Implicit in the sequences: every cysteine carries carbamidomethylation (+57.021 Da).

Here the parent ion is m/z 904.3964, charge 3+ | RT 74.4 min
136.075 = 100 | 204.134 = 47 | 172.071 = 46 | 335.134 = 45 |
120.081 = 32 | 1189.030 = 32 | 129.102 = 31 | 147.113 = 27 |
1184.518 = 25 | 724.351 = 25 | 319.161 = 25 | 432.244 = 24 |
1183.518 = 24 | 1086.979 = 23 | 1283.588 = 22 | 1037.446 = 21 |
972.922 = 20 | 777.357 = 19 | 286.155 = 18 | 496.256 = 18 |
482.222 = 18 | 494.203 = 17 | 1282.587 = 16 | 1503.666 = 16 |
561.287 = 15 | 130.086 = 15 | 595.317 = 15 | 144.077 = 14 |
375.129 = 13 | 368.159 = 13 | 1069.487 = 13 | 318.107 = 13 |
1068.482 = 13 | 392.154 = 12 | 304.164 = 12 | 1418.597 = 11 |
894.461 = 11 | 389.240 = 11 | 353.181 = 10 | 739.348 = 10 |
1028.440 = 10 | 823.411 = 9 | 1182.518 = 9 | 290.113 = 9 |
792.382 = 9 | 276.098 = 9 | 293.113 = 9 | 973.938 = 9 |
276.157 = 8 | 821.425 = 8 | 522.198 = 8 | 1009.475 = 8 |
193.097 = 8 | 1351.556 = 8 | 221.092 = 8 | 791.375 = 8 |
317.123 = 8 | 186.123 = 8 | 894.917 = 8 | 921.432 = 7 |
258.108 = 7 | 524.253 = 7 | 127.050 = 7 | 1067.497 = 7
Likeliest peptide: NGYGFVEFEDSRDADDAVYELN[Deamidated]GK (prob. 0.99)
Chemical formula: C118H167N29O45 | Precursor mass error: +0.1 ppm | Backbone bonds with an ion: 16 of 23 | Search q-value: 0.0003 | Protein match: Serine/arginine-rich splicing factor 6 (SRSF6, Q13247) | Location: 35-58 | Taxon: Homo sapiens | Neutral mass: 2710.167 Da | Residues whose order the peaks leave open: N1-G2, F8-D10, S11-D15
Ions assigned: 120.081 -> Imm-F | 129.102 -> y1-H2O | 130.086 -> y1-NH3 | 136.075 -> Imm-Y | 144.077 -> a2 | 147.113 -> y1 | 172.071 -> b2 | 186.123 -> y2-H2O | 193.097 -> internal GY-CO | 204.134 -> y2 | 221.092 -> internal GY | 293.113 -> internal YE | 304.164 -> internal GFV | 317.123 -> b3-H2O | 318.107 -> b3-NH3 | 319.161 -> y3 | 335.134 -> b3 | 368.159 -> internal YGF | 375.129 -> b4-NH3 | 392.154 -> b4 | 432.244 -> y4 | 522.198 -> b5-NH3 | 561.287 -> y5 | 724.351 -> y6 | 777.357 -> y14++ | 823.411 -> y7 | 894.461 -> y8 | 972.922 -> y17++ | 1009.475 -> y9 | 1028.440 -> y18-H2O++ | 1037.446 -> y18++ | 1086.979 -> y19++ | 1189.030 -> y21++

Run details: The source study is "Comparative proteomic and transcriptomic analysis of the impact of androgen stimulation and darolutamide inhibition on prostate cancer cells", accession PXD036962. Sampled organism(s): Homo sapiens. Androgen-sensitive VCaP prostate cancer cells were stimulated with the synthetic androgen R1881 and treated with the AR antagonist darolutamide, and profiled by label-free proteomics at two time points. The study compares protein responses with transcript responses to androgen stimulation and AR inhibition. Sample details: strain: VCaP; material: prostate cancer cell line. Peptides were produced with trypsin as the protease. Acquisition: HCD on Q Exactive Plus.